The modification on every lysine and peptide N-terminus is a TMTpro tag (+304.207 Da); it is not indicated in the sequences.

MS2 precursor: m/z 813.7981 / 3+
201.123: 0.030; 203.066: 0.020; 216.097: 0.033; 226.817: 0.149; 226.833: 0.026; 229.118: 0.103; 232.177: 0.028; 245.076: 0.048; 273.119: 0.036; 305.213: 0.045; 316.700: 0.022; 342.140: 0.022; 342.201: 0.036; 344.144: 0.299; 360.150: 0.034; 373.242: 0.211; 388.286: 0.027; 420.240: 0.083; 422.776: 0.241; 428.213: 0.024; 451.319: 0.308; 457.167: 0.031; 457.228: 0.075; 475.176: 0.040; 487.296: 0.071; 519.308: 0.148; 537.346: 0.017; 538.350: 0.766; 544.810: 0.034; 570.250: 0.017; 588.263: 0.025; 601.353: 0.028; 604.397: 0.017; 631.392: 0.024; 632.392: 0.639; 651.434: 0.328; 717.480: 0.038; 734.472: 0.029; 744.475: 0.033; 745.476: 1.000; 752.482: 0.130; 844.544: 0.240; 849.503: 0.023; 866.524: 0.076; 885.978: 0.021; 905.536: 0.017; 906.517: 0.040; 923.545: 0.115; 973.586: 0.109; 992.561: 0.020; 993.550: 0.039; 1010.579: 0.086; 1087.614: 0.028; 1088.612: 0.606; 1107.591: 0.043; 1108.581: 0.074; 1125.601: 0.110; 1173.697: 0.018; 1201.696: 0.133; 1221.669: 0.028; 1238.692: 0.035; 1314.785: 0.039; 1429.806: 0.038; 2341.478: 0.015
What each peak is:
m/z 201.12: LS internal
m/z 203.07: DS internal
m/z 216.10: NT internal
m/z 229.12: VE internal
m/z 245.08: ED internal
m/z 273.12: GNT internal
m/z 305.21: cleaved tag
m/z 342.20: IVE internal
m/z 344.14: VED internal
m/z 360.15: SGNT internal
m/z 420.24: b1
m/z 451.32: y1
m/z 457.23: IVED internal
m/z 519.31: b2
m/z 538.35: y2
m/z 604.40: a3
m/z 632.39: b3
m/z 651.43: y3
m/z 717.48: a4
m/z 734.47: y4-H2O
m/z 745.48: b4
m/z 752.48: y4
m/z 844.54: b5
m/z 849.50: y5-NH3
m/z 866.52: y5
m/z 905.54: y6-H2O
m/z 906.52: y6-NH3
m/z 923.55: y6
m/z 973.59: b6
m/z 992.56: y7-H2O
m/z 993.55: y7-NH3
m/z 1010.58: y7
m/z 1088.61: b7
m/z 1107.59: y8-H2O
m/z 1108.58: y8-NH3
m/z 1125.60: y8
m/z 1173.70: a8
m/z 1201.70: b8
m/z 1221.67: y9-NH3
m/z 1238.69: y9
m/z 1314.79: b9
m/z 1429.81: b10
ID: DVLIVEDIIDSGNTLSK
Probability: 0.99
Other contenders: -
Modified residues: only the fixed ones | Chemical formula: C95[13C]14H185N21[15N]4O36 | Monoisotopic mass: 2438.3765 Da | Precursor error: -1.7 ppm | Cleavages seen: 16 of 16 | Precursor neutral mass: 2438.372 Da | Order not shown by the fragments: none

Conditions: Digestion of the proteins employed trypsin. The experiment used Orbitrap Fusion Lumos as its mass spectrometer.